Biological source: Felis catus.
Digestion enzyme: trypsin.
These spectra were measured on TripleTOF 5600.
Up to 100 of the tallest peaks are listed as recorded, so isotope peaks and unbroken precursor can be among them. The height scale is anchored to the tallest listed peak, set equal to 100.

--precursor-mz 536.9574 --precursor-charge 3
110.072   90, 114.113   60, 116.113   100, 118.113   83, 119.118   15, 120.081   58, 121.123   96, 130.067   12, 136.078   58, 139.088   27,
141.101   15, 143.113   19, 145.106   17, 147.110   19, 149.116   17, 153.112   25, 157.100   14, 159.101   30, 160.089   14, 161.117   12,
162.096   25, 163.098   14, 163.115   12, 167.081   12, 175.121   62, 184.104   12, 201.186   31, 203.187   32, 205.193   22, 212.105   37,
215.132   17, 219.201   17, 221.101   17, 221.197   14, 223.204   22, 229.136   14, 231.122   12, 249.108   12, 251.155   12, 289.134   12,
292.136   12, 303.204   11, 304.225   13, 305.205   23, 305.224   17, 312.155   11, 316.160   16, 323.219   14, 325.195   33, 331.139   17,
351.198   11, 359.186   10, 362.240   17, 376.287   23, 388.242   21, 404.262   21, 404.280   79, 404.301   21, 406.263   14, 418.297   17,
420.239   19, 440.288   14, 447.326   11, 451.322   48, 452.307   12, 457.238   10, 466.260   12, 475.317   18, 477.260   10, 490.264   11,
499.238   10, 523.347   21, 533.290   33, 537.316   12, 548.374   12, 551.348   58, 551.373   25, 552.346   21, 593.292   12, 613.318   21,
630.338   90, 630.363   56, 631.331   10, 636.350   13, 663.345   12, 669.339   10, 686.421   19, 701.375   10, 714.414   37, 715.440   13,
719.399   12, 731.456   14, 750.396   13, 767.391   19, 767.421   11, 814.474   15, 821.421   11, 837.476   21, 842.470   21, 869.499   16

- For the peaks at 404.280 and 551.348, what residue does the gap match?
  The two peaks differ by 147.068; this matches phenylalanine (F), residue mass 147.068.

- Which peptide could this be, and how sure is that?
  [iTRAQ8plex]-VFYQHPNLMR
How sure: 0.99

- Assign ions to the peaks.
  H immonium 110.072
tag reporter 114.113
tag reporter 116.113
tag reporter 118.113
tag reporter 119.118
Y immonium 136.078
y1 175.121
y2-NH3 289.134
a1 376.287
b1 404.280
b5++ 490.264
a2 523.347
y4 533.290
b2 551.348
b2 iso1 552.346
y5-NH3 613.318
y5 630.338
a3 686.421
b3 714.414
y6 767.391
a4 814.474
b4 842.470